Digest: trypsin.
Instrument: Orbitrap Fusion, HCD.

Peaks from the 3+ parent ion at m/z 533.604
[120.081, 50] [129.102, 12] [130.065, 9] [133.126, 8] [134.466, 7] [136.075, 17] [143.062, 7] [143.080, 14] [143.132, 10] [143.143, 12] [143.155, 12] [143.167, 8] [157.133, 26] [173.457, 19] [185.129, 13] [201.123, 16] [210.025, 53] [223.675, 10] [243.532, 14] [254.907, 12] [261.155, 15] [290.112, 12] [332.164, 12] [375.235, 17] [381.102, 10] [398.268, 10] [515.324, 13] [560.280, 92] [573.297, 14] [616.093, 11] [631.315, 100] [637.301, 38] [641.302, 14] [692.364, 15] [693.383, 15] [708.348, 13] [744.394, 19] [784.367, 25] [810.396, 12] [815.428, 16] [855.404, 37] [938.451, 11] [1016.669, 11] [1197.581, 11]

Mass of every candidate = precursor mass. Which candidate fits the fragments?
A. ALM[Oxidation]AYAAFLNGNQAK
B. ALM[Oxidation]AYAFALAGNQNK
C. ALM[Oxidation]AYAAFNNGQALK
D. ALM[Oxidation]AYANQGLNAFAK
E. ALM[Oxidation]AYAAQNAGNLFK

Choice B (ALM[Oxidation]AYAFALAGNQNK).

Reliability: 0.99
Peaks accounted for:
- y2, 261.155
- y5, 560.280
- y6, 631.315
- y7, 744.394
- y8, 815.428
- b2, 185.129
- b3, 332.164
- b6, 637.301
- b7, 784.367
- b8, 855.404
- y1-H2O, 129.102
- a2, 157.133
- imm. F, 120.081
- imm. Y, 136.075